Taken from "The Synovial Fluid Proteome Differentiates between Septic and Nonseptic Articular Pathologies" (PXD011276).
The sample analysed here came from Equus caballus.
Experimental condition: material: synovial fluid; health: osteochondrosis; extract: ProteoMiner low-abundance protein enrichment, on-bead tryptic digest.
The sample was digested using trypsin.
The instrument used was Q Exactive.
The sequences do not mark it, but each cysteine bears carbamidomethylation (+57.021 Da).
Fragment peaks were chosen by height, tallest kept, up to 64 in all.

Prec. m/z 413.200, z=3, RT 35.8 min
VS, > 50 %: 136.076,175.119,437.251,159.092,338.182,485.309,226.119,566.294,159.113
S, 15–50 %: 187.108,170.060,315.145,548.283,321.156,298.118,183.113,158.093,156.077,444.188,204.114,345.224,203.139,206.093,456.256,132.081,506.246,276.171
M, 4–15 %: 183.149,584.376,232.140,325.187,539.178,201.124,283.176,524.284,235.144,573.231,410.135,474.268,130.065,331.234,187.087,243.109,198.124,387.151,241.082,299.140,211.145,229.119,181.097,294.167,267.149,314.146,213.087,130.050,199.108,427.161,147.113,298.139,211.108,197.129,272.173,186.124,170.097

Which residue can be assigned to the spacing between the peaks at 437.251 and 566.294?
They sit 129.043 apart, and that matches glutamate (E) (residue mass 129.043).

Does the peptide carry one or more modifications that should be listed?
No reportable modification.

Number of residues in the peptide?
Length: 9 residues.

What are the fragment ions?
175.119 y1 +R, 338.182 y2 +Y, 437.251 y3 +V, 566.294 y4 +E, 315.145 b2 +WQ, 444.188 b3 +E, 573.231 b4 +E, 158.093 y1-NH3, 321.156 y2-NH3, 548.283 y4-H2O, 298.118 b2-NH3, 427.161 b3-NH3, 201.124 internal EV-CO, 211.108 internal EV-H2O, 229.119 internal EV, 387.151 internal QEE, 136.076 immonium Y, 159.092 immonium W

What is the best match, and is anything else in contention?
WQEEVEVYR
Confidence: 99%

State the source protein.
Apolipoprotein A-I (APOA1, A0A9L0RR06), residues 131 to 139.

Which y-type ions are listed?
y1, y2, y3 and y4.

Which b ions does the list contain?
b2, b3 and b4.

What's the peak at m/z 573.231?
What appears at m/z 573.231 is b4, namely the first 4 residues (WQEE), charge 1+.